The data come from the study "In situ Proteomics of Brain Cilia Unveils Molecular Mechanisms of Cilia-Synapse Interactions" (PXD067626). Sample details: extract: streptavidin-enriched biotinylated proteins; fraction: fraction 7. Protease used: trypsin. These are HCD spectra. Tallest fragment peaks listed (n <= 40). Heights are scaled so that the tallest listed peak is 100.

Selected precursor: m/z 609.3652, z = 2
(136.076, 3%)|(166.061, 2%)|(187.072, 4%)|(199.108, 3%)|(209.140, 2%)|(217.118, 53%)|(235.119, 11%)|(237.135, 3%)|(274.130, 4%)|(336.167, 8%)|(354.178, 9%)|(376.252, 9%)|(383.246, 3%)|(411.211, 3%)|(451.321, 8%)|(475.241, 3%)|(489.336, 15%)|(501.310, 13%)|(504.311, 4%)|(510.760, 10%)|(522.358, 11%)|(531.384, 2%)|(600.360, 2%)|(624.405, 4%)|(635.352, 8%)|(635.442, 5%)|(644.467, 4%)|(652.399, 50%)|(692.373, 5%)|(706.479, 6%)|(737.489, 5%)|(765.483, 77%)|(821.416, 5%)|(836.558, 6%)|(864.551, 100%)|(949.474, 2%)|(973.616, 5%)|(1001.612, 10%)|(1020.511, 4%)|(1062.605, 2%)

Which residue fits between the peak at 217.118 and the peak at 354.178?
The observed gap, 137.060, agrees with the residue mass of histidine (H), 137.059.

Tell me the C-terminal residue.
That is threonine (T).

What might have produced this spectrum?
* [TMTpro]-ALYIVHPT (prob. 0.99)

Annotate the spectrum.
217.118 y2, 354.178 y3, 376.252 b1, 489.336 b2, 652.399 b3, 765.483 b4, 864.551 b5, 1001.612 b6, 501.310 b6(2+), 199.108 y2-H2O, 336.167 y3-H2O, 624.405 a3, 737.489 a4, 836.558 a5, 973.616 a6, 600.360 precursor-H2O(2+), 209.140 VH-CO internal, 235.119 HP internal, 237.135 VH internal, 136.076 Y immonium

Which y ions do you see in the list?
y2 and y3.